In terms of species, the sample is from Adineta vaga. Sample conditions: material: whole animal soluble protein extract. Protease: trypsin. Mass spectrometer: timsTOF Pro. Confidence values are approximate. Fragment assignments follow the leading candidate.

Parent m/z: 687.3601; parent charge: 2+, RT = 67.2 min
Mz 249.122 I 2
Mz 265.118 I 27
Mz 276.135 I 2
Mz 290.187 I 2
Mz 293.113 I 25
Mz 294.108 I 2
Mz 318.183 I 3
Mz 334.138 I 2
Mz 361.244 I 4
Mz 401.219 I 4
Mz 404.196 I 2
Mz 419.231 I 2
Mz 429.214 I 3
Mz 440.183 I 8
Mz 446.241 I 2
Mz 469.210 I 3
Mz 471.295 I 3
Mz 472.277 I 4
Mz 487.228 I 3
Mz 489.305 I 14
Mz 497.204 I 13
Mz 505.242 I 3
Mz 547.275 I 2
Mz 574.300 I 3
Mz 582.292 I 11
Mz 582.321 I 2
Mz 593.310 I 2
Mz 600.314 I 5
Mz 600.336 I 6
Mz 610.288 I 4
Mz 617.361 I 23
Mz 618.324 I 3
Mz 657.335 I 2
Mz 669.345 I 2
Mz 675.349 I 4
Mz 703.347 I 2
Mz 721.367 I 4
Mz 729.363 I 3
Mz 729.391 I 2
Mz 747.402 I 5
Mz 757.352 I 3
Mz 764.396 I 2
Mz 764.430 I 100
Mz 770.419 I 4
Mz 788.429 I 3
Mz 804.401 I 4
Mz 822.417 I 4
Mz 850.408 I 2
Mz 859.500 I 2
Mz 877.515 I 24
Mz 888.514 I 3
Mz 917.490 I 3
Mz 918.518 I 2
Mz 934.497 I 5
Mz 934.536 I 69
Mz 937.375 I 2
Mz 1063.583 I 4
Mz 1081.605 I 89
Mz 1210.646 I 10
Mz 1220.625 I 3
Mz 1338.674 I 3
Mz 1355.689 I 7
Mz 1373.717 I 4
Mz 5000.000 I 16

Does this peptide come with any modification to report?
No.

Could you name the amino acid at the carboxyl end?
The residue is lysine (K).

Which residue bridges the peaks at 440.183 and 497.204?
Gap of 57.021 observed, consistent with residue mass 57.021 for glycine (G).

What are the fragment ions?
m/z 361.244: y3
m/z 489.305: y4
m/z 617.361: y5
m/z 764.430: y6
m/z 877.515: y7
m/z 934.536: y8
m/z 1081.605: y9
m/z 1210.646: y10
m/z 293.113: b2
m/z 440.183: b3
m/z 497.204: b4
m/z 610.288: b5
m/z 757.352: b6
m/z 471.295: y4-H2O
m/z 472.277: y4-NH3
m/z 600.336: y5-NH3
m/z 747.402: y6-NH3
m/z 859.500: y7-H2O
m/z 265.118: a2
m/z 469.210: a4
m/z 582.292: a5
m/z 729.363: a6
m/z 1373.717: p
m/z 276.135: FQ internal
m/z 318.183: FGI internal
m/z 334.138: EFG internal
m/z 404.196: FQQ internal
m/z 446.241: GIFQ internal
m/z 505.242: FQQT internal

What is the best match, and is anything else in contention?
1. YEFGIFQQTIK, 99%

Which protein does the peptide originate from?
Alpha-1,4 glucan phosphorylase (EDS130_LOCUS12341, A0A814D953, Adineta ricciae), residues 167 to 177; it is shared, with other genes numbering 14.

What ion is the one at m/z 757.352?
The peak at m/z 757.352 comes from b6, that is, the first 6 residues (YEFGIF), charge 1+.